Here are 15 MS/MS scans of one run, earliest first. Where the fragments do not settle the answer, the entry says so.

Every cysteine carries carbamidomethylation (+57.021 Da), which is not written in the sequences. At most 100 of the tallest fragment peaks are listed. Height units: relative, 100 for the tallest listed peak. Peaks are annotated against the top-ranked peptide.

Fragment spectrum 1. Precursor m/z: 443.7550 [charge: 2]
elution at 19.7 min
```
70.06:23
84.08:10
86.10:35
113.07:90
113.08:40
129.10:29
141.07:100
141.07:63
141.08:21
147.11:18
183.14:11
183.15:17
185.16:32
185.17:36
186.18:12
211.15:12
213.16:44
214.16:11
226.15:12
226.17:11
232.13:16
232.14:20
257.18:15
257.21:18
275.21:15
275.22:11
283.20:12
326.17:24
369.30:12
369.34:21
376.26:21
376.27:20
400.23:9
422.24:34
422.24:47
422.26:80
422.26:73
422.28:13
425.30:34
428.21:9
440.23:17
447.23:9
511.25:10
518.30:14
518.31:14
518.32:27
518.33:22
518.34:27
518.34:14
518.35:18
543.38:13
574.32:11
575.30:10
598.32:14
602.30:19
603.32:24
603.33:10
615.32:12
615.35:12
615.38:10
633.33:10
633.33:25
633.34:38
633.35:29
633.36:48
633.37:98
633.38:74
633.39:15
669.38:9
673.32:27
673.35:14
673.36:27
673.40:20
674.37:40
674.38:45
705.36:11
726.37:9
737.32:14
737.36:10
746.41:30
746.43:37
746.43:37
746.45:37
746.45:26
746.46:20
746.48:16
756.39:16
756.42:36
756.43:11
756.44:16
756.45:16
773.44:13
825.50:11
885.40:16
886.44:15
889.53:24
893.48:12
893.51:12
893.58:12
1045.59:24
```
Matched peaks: none
Candidate sequences: not identified

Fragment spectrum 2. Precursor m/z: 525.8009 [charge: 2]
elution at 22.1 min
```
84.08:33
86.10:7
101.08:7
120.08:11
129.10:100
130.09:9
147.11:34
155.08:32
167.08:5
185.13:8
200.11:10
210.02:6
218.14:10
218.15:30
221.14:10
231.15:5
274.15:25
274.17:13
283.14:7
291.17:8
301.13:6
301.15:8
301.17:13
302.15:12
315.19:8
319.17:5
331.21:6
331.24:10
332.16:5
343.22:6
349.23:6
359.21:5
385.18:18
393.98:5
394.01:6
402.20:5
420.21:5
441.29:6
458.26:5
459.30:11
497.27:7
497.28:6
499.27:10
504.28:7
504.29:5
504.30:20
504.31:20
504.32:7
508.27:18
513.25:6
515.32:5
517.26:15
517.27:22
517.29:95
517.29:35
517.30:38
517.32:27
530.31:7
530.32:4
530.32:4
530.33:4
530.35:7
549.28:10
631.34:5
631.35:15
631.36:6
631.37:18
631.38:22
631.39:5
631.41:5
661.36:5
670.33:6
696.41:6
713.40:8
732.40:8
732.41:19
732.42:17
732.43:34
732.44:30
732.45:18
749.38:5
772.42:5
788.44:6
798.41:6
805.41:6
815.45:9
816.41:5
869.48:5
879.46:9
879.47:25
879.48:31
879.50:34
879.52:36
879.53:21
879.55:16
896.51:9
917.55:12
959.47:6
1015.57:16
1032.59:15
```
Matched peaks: 147.11 -> y1; 218.15 -> y2; 331.24 -> y3; 459.30 -> y4; 530.33 -> y5; 631.38 -> y6; 732.43 -> y7; 879.50 -> y8; 441.29 -> y4-H2O; 302.15 -> b2-NH3; 815.45 -> b7-H2O; 517.29 -> p-NH3++; 402.20 -> internal TTAQ; 84.08 -> imm(K-NH3); 86.10 -> imm(L/I)
Candidate sequences:
#1 (carb)-KFTTAQLAK (fairly confident)
PTMs: carbamylation on the N-terminus
Calculated mass: 1049.5869 Da
Precursor error: +0.3 ppm
Share of listed intensity explained: 25%
Order not fixed by the main ion series: none

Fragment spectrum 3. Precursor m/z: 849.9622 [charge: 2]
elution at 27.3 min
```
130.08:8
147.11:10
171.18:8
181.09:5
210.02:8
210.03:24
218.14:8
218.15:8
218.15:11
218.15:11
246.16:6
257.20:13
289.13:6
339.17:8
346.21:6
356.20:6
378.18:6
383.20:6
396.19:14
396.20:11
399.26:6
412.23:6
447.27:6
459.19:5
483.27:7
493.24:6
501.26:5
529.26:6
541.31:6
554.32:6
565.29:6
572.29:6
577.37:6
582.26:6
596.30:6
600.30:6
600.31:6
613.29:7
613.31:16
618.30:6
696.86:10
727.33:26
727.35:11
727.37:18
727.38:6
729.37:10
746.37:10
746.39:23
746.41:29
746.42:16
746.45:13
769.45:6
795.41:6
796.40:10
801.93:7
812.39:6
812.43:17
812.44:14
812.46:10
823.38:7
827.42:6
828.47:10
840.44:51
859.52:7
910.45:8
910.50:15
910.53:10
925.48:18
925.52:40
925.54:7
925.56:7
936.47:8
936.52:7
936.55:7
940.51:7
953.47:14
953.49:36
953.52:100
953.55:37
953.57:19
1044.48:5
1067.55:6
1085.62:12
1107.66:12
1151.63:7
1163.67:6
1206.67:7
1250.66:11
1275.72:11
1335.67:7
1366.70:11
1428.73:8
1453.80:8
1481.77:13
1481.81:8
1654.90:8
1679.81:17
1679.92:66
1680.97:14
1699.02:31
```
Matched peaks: 147.11 -> y1; 218.15 -> y2; 346.21 -> y4; 447.27 -> y5; 746.41 -> y8; 613.31 -> b6; 727.35 -> b7; 840.44 -> b8; 953.52 -> b9; 1151.63 -> b11; 1481.77 -> b15; 729.37 -> y8-NH3; 396.20 -> b4-NH3; 696.86 -> b14-H2O++; 812.44 -> a8; 925.52 -> a9
Candidate sequences:
#1 (carb)-ARAAAENIIPTTTGAAK (tentative)

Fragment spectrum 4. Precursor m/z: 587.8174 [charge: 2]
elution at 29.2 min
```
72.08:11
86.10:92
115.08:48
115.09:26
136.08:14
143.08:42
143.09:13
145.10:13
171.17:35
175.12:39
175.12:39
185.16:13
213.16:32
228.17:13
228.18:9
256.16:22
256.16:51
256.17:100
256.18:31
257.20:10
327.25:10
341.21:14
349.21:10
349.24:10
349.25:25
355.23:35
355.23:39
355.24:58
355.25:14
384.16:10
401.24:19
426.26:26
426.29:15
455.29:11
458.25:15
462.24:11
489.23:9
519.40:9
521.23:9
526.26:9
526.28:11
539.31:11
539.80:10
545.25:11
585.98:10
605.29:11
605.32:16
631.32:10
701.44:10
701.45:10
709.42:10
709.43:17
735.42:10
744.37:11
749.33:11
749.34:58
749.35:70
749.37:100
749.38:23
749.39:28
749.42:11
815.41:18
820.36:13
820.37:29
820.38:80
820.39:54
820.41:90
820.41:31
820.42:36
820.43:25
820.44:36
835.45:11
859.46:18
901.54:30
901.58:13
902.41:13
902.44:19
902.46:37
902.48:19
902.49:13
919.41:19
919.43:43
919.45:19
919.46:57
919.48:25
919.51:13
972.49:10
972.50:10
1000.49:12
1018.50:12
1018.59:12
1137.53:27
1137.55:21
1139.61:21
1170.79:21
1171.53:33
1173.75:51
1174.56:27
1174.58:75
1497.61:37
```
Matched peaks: 175.12 -> y1; 489.23 -> y4; 749.35 -> y6; 820.39 -> y7; 919.46 -> y8; 256.17 -> b2; 355.23 -> b3; 426.26 -> b4; 902.44 -> y8-NH3; 115.08 -> a1; 228.17 -> a2; 72.08 -> imm(V); 86.10 -> imm(L/I)
Candidate sequences:
#1 (carb)-VIVAYPAQDR (fairly confident)
PTMs: carbamylation on the N-terminus
Calculated mass: 1173.6142 Da
Precursor error: +5.1 ppm
Share of listed intensity explained: 22%
Order not fixed by the main ion series: V1-I2, Y5-P6, A7-D9

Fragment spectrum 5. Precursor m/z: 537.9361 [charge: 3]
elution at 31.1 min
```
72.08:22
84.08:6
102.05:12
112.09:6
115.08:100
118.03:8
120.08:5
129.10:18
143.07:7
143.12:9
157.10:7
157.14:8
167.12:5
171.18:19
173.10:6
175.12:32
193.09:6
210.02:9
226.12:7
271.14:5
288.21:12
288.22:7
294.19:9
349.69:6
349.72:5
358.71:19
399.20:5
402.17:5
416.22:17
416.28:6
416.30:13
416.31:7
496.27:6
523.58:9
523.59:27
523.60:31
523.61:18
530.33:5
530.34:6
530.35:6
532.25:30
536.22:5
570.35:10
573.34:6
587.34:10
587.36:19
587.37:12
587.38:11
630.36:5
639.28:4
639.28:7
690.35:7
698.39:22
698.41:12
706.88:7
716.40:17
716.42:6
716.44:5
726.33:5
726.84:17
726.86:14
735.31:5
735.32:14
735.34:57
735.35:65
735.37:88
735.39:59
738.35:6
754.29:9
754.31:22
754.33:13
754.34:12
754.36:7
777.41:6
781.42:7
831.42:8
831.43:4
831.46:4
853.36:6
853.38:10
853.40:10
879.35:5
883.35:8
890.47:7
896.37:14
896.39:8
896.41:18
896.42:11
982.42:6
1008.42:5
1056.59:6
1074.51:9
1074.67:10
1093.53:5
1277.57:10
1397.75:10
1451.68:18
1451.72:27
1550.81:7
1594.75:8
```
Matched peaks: 175.12 -> y1; 288.21 -> y2; 416.30 -> y3; 530.34 -> y4; 587.36 -> y5; 294.19 -> y5++; 716.40 -> y6; 358.71 -> y6++; 831.43 -> y7; 416.22 -> y7++; 1093.53 -> y9; 735.37 -> y12++; 896.39 -> b7; 698.39 -> y6-H2O; 1451.72 -> y12-H2O; 726.84 -> y12-NH3++; 879.35 -> b7-NH3; 1008.42 -> b8-NH3; 115.08 -> a1; 532.25 -> p-NH3+++; 72.08 -> imm(V); 112.09 -> imm(R-NH3)
Candidate sequences:
#1 (carb)-VGYRFDDEGNKIR (fairly confident)
PTMs: carbamylation on the N-terminus
Calculated mass: 1610.7801 Da
Precursor error: +3.9 ppm
Share of listed intensity explained: 36%
Order not fixed by the main ion series: G2-R4, F5-D6

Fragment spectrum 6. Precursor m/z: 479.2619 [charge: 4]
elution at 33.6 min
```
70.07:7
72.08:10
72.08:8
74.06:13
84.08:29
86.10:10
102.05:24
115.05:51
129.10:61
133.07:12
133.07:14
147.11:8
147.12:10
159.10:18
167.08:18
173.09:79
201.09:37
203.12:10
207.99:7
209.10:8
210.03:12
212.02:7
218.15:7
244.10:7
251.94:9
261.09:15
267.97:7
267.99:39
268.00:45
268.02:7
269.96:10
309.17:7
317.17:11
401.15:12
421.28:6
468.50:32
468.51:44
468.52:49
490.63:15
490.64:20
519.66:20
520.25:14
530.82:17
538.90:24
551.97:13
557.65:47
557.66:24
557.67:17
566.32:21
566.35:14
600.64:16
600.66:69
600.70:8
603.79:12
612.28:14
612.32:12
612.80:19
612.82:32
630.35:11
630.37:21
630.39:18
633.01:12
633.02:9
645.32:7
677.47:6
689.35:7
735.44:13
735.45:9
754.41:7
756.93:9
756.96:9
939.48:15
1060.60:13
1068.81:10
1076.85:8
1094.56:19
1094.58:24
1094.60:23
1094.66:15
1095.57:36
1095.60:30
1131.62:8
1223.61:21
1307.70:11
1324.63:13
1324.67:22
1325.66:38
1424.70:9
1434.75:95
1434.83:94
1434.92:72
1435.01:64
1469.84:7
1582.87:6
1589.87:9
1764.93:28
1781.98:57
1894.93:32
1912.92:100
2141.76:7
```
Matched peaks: 147.11 -> y1; 218.15 -> y2; 1060.60 -> y10; 1131.62 -> y11; 566.32 -> y11++; 630.37 -> y12++; 735.44 -> y14++; 490.63 -> y14+++; 557.65 -> y16+++; 600.66 -> y17+++; 115.05 -> b1; 244.10 -> b2; 129.10 -> y1-H2O; 1781.98 -> y17-H2O; 70.07 -> imm(P); 86.10 -> imm(L/I); 102.05 -> imm(E)
Candidate sequences:
#1 (carb)-AENSPLKAHNLRPAPGAK (doubtful)

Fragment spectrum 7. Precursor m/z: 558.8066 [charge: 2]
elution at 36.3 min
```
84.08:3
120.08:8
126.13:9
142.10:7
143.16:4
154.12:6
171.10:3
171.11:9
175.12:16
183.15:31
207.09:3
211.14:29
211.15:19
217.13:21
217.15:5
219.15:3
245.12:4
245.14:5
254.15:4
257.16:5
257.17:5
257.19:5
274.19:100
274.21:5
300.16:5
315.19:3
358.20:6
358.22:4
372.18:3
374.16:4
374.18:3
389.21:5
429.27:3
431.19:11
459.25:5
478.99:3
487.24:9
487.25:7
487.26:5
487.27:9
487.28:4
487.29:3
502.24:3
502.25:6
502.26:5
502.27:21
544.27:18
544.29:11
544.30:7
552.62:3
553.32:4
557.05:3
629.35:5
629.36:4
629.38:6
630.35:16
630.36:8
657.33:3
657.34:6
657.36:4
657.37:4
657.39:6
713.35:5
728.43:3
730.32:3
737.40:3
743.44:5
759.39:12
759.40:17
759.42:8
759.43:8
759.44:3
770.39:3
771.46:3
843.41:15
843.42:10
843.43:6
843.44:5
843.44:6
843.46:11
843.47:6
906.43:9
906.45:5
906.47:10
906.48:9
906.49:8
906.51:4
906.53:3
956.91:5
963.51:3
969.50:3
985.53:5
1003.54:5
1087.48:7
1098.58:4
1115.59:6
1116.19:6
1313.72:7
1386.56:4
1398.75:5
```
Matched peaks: none
Candidate sequences: no peptide assigned

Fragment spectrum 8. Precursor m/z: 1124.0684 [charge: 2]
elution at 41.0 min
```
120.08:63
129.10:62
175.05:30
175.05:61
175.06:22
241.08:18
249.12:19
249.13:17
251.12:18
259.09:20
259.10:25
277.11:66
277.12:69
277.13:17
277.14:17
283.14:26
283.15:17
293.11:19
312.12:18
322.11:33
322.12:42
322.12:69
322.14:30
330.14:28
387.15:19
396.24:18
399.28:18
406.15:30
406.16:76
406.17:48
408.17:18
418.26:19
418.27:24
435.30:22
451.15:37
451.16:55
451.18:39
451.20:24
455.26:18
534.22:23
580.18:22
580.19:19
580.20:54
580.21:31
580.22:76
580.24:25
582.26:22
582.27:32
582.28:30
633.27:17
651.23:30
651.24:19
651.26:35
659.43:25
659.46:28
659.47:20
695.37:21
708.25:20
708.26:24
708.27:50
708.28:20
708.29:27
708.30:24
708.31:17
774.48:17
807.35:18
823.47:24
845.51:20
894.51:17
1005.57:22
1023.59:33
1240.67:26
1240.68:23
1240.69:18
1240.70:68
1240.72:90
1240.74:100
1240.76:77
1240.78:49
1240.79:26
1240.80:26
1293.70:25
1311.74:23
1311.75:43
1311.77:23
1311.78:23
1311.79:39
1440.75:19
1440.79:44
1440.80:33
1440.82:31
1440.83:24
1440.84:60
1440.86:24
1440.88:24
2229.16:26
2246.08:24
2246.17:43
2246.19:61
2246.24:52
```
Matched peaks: 418.26 -> y4; 659.46 -> y6; 774.48 -> y7; 845.51 -> y8; 1240.72 -> y12; 1311.77 -> y13; 1440.80 -> y14; 175.05 -> b1; 322.12 -> b2; 451.16 -> b3; 580.21 -> b4; 651.24 -> b5; 708.27 -> b6; 807.35 -> b7; 129.10 -> y1-H2O; 120.08 -> imm(F)
Candidate sequences:
#1 (carb)-MFEEAGVEAPANLADLKTVAK (fairly confident)
PTMs: carbamylation on the N-terminus
Calculated mass: 2246.1253 Da
Precursor error: -1.4 ppm
Share of listed intensity explained: 20%
Order not fixed by the main ion series: P10-L13, L16-K17, T18-K21

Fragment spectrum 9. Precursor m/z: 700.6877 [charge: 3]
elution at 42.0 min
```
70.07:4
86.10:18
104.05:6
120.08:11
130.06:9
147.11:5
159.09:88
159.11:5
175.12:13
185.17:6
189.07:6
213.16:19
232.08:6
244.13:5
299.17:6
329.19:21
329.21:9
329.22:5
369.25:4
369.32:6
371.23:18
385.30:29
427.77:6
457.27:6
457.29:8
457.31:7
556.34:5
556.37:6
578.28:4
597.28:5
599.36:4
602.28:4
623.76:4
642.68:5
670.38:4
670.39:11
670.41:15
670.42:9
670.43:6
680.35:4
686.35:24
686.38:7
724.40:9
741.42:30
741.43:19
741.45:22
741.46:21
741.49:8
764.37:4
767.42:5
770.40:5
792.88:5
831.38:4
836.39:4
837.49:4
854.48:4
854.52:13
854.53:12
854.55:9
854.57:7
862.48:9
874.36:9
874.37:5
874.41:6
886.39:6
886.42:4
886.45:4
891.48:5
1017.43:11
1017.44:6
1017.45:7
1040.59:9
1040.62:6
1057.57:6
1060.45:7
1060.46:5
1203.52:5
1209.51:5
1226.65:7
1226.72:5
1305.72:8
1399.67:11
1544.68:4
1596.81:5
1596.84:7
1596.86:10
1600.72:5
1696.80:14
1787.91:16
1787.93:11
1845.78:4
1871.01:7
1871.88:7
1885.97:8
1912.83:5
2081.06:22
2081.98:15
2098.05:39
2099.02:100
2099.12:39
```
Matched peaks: 175.12 -> y1; 329.19 -> y3; 457.29 -> y4; 670.41 -> y6; 741.43 -> y7; 371.23 -> y7++; 854.52 -> y8; 427.77 -> y8++; 1040.59 -> y9; 770.40 -> y13++; 1596.84 -> y14; 891.48 -> y16++; 232.08 -> b2; 874.37 -> b9; 1060.46 -> b10; 623.76 -> b11++; 1544.68 -> b14; 886.42 -> b16++; 724.40 -> y7-NH3; 837.49 -> y8-NH3; 70.07 -> imm(P); 86.10 -> imm(L/I); 104.05 -> imm(M); 159.09 -> imm(W)
Candidate sequences:
#1 (carb)-MGSGKGSPEWWIANVKPGR (leaning)

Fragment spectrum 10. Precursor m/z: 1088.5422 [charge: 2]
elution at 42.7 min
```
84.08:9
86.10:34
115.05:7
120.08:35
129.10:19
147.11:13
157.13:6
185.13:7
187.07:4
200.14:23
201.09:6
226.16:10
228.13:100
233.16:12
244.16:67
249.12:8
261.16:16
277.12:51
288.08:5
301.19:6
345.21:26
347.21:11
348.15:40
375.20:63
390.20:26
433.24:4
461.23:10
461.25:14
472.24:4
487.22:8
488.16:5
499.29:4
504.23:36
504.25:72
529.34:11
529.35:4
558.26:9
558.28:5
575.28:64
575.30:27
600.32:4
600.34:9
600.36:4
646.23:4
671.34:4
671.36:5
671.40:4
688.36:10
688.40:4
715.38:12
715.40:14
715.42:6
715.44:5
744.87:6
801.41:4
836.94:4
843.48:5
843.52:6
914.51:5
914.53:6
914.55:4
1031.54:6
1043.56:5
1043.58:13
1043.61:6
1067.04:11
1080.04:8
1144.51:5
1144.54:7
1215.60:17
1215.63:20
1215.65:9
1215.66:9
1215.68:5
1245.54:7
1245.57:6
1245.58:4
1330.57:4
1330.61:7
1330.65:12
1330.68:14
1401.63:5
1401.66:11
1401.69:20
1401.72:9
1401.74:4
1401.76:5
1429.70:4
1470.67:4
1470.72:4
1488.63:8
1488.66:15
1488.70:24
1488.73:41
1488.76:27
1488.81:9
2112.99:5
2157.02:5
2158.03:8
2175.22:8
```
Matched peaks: 147.11 -> y1; 244.16 -> y2; 345.21 -> y3; 529.34 -> y5; 715.40 -> y7; 843.48 -> y8; 914.53 -> y9; 1043.58 -> y10; 1215.63 -> y12; 1330.65 -> y13; 1401.69 -> y14; 1488.73 -> y15; 744.87 -> y15++; 801.41 -> y16++; 836.94 -> y17++; 1031.54 -> y20++; 115.05 -> b1; 228.13 -> b2; 375.20 -> b3; 504.25 -> b4; 575.28 -> b5; 688.36 -> b6; 129.10 -> y1-H2O; 226.16 -> y2-H2O; 1470.72 -> y15-H2O; 200.14 -> a2; 347.21 -> a3; 1080.04 -> p-NH3++; 157.13 -> internal AL-CO; 185.13 -> internal AL; 201.09 -> internal EA; 233.16 -> internal LF-CO; 249.12 -> internal FE-CO; 261.16 -> internal LF; 277.12 -> internal FE; 348.15 -> internal FEA; 390.20 -> internal LFE; 86.10 -> imm(L/I); 120.08 -> imm(F)
Candidate sequences:
#1 (carb)-ALFEALSADGDEAKGEAITPK (fairly confident)
PTMs: carbamylation on the N-terminus
Calculated mass: 2175.0695 Da
Precursor error: +0.1 ppm
Share of listed intensity explained: 64%
Order not fixed by the main ion series: G10-D11, G15-E16, A17-I18

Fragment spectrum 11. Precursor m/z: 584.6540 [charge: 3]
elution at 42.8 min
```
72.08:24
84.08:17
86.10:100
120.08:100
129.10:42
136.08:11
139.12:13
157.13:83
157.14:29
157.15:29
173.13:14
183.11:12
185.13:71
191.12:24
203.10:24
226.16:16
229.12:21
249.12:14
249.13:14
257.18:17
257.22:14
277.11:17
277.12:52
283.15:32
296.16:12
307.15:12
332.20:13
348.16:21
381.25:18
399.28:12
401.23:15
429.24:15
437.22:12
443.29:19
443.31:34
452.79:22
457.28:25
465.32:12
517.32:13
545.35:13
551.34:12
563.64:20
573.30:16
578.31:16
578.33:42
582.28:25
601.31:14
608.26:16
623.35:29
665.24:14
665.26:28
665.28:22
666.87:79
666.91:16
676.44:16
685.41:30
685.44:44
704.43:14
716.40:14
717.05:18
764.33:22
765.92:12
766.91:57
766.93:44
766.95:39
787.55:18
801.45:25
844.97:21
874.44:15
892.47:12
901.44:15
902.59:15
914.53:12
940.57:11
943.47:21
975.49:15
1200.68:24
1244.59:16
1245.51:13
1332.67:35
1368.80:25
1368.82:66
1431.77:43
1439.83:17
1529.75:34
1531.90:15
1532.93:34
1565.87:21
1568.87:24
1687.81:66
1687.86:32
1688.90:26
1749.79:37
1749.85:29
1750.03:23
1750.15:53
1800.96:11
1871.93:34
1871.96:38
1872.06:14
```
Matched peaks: 452.79 -> y7++; 517.32 -> y8++; 623.35 -> y10++; 666.87 -> y11++; 1431.77 -> y12; 716.40 -> y12++; 766.93 -> y13++; 191.12 -> a2; 578.31 -> p-H2O+++; 72.08 -> imm(V); 86.10 -> imm(L/I); 120.08 -> imm(F)
Candidate sequences:
#1 AFTVSPDETRVIFLR via the M+1 peak (tentative)

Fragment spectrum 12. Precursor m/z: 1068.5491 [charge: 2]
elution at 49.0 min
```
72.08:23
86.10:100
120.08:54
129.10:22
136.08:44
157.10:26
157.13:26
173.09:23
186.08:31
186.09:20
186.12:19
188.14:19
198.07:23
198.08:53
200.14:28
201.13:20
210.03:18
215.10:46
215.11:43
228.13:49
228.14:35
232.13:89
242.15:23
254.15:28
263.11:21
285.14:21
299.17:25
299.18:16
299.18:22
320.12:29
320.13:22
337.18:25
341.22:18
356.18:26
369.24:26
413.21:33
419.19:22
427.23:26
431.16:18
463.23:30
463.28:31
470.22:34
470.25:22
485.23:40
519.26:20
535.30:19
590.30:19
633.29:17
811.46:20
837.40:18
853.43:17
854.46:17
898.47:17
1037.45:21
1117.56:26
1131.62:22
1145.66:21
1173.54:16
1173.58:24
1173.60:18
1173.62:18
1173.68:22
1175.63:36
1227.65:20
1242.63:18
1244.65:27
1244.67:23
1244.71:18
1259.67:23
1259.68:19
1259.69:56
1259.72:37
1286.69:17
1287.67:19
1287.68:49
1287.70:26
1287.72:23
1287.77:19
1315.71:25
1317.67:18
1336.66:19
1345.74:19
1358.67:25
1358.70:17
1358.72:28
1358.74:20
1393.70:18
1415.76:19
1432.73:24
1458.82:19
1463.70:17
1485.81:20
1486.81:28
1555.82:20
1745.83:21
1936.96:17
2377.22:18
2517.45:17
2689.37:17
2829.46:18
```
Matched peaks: 232.13 -> y2; 1175.63 -> y11; 1345.74 -> y13; 1432.73 -> y14; 228.13 -> b2; 413.21 -> b4; 633.29 -> b6; 1117.56 -> b11; 1287.68 -> b13; 1358.72 -> b14; 215.10 -> y2-NH3; 1485.81 -> y15-H2O; 853.43 -> y17-H2O++; 200.14 -> a2; 1259.68 -> a13; 320.12 -> internal DFG; 419.19 -> internal DFGV; 72.08 -> imm(V); 86.10 -> imm(L/I); 120.08 -> imm(F); 136.08 -> imm(Y); 1486.81 -> y15-H2O 13C
Candidate sequences:
#1 (carb)-AIGQGYASGLRGIAQDFGVNV (fairly confident)
PTMs: carbamylation on the N-terminus
Calculated mass: 2135.0760 Da
Precursor error: +3.6 ppm
Share of listed intensity explained: 31%
Order not fixed by the main ion series: A1-I2, G3-Q4, G5-Y6, G9-L10, G12-I13, Q15-V19, N20-V21

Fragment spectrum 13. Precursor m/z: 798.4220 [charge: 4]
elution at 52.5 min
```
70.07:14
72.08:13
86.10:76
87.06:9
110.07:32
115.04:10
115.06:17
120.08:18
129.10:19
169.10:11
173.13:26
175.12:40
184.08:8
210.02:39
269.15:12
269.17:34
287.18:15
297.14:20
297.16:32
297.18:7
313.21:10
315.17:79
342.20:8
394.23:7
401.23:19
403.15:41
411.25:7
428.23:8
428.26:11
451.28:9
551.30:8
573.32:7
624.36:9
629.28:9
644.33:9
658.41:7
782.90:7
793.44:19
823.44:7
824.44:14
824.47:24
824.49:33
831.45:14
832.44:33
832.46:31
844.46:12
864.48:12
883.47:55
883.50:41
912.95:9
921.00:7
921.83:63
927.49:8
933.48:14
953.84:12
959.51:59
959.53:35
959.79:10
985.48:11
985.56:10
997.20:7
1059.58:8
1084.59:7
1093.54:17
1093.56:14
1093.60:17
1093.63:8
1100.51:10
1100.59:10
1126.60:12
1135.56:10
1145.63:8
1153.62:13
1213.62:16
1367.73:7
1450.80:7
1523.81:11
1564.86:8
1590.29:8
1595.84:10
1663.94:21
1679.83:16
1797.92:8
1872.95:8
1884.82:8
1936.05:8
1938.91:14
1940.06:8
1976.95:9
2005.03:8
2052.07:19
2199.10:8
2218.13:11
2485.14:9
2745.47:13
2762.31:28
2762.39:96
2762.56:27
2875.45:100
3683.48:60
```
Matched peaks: 175.12 -> y1; 411.25 -> y3; 624.36 -> y5; 824.47 -> y7; 1093.56 -> y10; 1564.86 -> y14; 1663.94 -> y15; 832.46 -> y15++; 933.48 -> y17++; 793.44 -> y22+++; 831.45 -> y23+++; 864.48 -> y24+++; 883.47 -> y25+++; 921.83 -> y26+++; 959.51 -> y27+++; 997.20 -> y28+++; 315.17 -> b3; 428.26 -> b4; 1126.60 -> b22++; 927.49 -> b27+++; 394.23 -> y3-NH3; 823.44 -> y15-H2O++; 2005.03 -> y18-NH3; 1059.58 -> y19-NH3++; 1145.63 -> y21-NH3++; 2745.47 -> y26-H2O; 297.16 -> b3-H2O; 2762.39 -> b27-H2O; 87.06 -> a1; 287.18 -> a3; 1595.84 -> p++; 342.20 -> internal LLD; 401.23 -> internal FRP; 70.07 -> imm(P); 72.08 -> imm(V); 86.10 -> imm(L/I); 110.07 -> imm(H)
Candidate sequences:
#1 (carb)-ASLLDGVNAATLRSDVPAFRPGDTVNVHVR (leaning)

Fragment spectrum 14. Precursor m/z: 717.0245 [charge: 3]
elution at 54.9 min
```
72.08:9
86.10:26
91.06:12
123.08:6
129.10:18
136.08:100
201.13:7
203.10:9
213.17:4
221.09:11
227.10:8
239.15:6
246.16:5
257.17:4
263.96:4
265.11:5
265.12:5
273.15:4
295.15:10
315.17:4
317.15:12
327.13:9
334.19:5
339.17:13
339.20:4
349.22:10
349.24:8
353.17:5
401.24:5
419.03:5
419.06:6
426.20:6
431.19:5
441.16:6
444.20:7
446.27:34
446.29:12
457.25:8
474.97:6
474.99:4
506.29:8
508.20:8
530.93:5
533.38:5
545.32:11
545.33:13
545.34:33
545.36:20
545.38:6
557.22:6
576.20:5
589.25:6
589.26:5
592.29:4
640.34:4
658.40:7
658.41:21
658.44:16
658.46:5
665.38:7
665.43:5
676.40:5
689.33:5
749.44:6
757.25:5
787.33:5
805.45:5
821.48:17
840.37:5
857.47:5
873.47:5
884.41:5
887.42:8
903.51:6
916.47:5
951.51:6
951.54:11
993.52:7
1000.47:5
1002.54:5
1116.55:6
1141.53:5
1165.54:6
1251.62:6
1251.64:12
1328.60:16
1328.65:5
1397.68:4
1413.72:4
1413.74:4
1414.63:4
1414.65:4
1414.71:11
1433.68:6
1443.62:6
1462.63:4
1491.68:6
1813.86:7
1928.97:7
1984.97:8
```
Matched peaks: 446.27 -> y4; 545.34 -> y5; 658.41 -> y6; 821.48 -> y7; 1251.62 -> y11; 1928.97 -> y17; 221.09 -> b2; 508.20 -> b5; 315.17 -> y3-H2O; 1397.68 -> y12-NH3; 589.26 -> b6-H2O; 72.08 -> imm(V); 86.10 -> imm(L/I); 136.08 -> imm(Y)
Candidate sequences:
#1 YGGTEVKYN(deam)GEEYLVLSAR (leaning)
#2 YGGTEVKYNGEEYLVLSAR via the M+1 peak (doubtful)
Either deamidation, or the instrument picked a heavier isotope.

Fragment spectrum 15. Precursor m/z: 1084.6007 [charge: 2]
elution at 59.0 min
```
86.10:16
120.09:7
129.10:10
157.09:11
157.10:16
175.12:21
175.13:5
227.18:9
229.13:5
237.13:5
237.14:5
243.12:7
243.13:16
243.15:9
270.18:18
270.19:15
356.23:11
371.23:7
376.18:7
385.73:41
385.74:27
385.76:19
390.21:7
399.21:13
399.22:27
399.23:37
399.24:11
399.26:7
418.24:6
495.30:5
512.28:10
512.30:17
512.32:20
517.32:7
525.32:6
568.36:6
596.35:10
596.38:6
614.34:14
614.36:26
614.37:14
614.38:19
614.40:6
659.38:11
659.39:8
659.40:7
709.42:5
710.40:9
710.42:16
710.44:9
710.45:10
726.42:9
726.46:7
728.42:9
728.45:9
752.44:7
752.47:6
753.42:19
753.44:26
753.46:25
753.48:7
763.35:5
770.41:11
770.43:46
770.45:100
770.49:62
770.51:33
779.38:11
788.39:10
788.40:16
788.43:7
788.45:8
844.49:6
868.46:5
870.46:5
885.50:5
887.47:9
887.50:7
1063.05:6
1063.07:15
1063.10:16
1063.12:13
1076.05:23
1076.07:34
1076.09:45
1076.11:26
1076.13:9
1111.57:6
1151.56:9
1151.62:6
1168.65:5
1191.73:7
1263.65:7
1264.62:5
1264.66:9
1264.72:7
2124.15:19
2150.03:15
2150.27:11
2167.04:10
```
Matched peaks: 175.12 -> y1; 418.24 -> y4; 517.32 -> y5; 770.45 -> y7; 885.50 -> y8; 1111.57 -> y10; 157.10 -> b1; 270.18 -> b2; 399.23 -> b3; 512.30 -> b4; 659.38 -> b5; 788.43 -> b6; 887.50 -> b7; 229.13 -> y2-NH3; 752.44 -> y7-H2O; 753.44 -> y7-NH3; 868.46 -> y8-NH3; 1151.56 -> y11-NH3; 1264.66 -> y12-NH3; 770.41 -> b6-H2O; 129.10 -> a1; 371.23 -> a3; 1076.07 -> p-NH3++; 390.21 -> internal ELF; 525.32 -> internal PRVTA; 596.35 -> internal PRVTAA; 86.10 -> imm(L/I)
Candidate sequences:
#1 (carb)-LLELFEVIGPEDPRVTAAR (fairly confident)
PTMs: carbamylation on the N-terminus
Calculated mass: 2167.1637 Da
Precursor error: +10.7 ppm
Share of listed intensity explained: 30%
Order not fixed by the main ion series: I8-G9, P10-E11, P13-R14, T16-A18

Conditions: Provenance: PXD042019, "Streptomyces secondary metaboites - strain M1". Sampled organism(s): Streptomyces globisporus. Proteolytic enzyme: trypsin. Tandem mass spectra were obtained on TripleTOF 5600.